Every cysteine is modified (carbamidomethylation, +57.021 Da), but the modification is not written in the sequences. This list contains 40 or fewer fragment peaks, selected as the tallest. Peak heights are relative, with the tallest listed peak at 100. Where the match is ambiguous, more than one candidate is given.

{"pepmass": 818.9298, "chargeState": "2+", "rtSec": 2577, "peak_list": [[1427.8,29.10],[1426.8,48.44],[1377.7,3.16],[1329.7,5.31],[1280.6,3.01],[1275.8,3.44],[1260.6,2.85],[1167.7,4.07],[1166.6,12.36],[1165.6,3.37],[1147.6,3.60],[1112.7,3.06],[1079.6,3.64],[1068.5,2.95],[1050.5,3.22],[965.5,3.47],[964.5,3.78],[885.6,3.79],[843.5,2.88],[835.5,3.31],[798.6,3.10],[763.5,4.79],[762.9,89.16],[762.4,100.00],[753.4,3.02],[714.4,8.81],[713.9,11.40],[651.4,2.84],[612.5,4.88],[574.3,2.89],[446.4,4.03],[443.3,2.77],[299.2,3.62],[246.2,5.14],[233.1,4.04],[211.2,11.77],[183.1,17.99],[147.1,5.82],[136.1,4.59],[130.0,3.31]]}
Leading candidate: IPPYSDEEFLSLVK
Estimated confidence: firm
Modified residues: none; Monoisotopic mass: 1635.8396 Da; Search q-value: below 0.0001; Source protein: Aldo/keto reductase (Nmar_0937, A9A2C2); Residues: 349-362
Peak annotations: 130.0 = y1-NH3 | 136.1 = Imm-Y | 147.1 = y1 | 183.1 = a2 | 211.2 = b2 | 246.2 = y2 | 443.3 = a4 | 446.4 = y4 | 713.9 = y12++ | 753.4 = y13-H2O++ | 762.4 = y13++ | 835.5 = y7 | 964.5 = y8 | 1050.5 = a9 | 1079.6 = y9 | 1166.6 = y10 | 1167.7 = y10 iso1 | 1260.6 = b11-H2O | 1329.7 = y11 | 1426.8 = y12 | 1427.8 = y12 iso1

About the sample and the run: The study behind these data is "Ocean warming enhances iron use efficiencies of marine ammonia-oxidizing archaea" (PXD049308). Source organism: Nitrosopumilus maritimus SCM1. Conditions of this sample: strain: SCM1; material: whole cells; medium: trace metal clean medium with 1 mM ammonia. Proteolytic enzyme: trypsin. These spectra were measured on Orbitrap Fusion. Expect fragment mass errors of up to 0.5 m/z.